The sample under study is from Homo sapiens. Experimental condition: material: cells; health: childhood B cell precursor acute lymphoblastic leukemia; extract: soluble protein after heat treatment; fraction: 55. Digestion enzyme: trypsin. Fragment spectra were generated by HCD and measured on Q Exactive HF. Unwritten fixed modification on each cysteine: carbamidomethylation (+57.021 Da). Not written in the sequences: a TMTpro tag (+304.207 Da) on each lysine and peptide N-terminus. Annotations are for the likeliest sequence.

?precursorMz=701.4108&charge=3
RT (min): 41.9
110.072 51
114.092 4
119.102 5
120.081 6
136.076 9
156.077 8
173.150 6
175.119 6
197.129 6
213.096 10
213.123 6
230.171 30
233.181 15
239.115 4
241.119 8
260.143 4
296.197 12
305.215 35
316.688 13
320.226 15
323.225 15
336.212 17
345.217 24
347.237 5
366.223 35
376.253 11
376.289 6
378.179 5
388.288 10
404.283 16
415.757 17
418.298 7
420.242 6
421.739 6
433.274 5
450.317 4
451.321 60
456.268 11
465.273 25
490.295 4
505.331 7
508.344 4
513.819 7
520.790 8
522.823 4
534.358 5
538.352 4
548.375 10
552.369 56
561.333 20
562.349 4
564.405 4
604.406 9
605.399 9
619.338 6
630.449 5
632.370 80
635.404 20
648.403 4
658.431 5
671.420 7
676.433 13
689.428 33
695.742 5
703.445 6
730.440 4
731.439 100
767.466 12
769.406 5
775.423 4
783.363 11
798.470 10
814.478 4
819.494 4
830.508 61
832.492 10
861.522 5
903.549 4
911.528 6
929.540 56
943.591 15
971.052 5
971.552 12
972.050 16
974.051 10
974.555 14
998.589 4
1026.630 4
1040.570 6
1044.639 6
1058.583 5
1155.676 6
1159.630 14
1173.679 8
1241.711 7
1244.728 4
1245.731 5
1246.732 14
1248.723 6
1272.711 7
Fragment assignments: [(451.321, "y1"), (552.369, "y2"), (689.428, "y3"), (345.217, "y3++"), (832.492, "y4"), (929.540, "y5"), (465.273, "y5++"), (1058.583, "y6"), (1159.630, "y7"), (1272.711, "y8"), (376.253, "b1"), (433.274, "b2"), (490.295, "b3"), (561.333, "b4"), (632.370, "b5"), (731.439, "b6"), (830.508, "b7"), (943.591, "b8"), (1044.639, "b9"), (1173.679, "b10"), (534.358, "y2-H2O"), (671.420, "y3-H2O"), (336.212, "y3-H2O++"), (814.478, "y4-H2O"), (911.528, "y5-H2O"), (456.268, "y5-H2O++"), (1040.570, "y6-H2O"), (520.790, "y6-H2O++"), (1026.630, "b9-H2O"), (1155.676, "b10-H2O"), (703.445, "a6"), (213.123, "internal PE[Methyl]-CO"), (239.115, "internal HT"), (241.119, "internal PE[Methyl]"), (378.179, "internal PE[Methyl]H"), (110.072, "H immonium"), (305.215, "intact tag")]
Best candidate: AGGAAVVITEPE[Methyl]HTK
Match probability: 0.90
Modified residues: methylation on E12 | Elemental formula: C81[13C]14H158N20[15N]4O28 | Calculated mass: 2101.2028 Da | Precursor mass error: +3.7 ppm | Matched intensity: 59% | Bonds covered: 14 of 14 | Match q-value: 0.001 | Taxon: Homo sapiens | Observed mass: 2101.211 Da